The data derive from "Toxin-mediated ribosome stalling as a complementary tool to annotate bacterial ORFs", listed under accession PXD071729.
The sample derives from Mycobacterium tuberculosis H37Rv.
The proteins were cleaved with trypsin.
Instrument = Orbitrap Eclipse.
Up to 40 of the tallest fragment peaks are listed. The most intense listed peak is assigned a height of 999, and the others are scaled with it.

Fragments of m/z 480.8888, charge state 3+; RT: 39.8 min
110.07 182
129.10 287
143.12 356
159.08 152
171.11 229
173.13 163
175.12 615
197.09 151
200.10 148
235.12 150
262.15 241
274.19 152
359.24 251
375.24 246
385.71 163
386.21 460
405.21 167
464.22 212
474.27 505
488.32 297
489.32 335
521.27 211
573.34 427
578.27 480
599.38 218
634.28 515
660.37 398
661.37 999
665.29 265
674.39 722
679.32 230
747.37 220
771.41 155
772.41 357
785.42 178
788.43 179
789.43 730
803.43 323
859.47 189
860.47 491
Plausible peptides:
1. APHTEEPTNW[Oxidation]SR	0.90
Mods: oxidation on W10; Error: +1.1 ppm; Share of listed intensity explained: 17%; Source protein: RNA polymerase-binding transcription factor CarD (carD, P9WJG3); Location: 76-87; Protein's organism: Mycobacterium tuberculosis
Explained peaks:
175.12 y1
262.15 y2
464.22 y3
578.27 y4
679.32 y5
665.29 b6
110.07 immonium H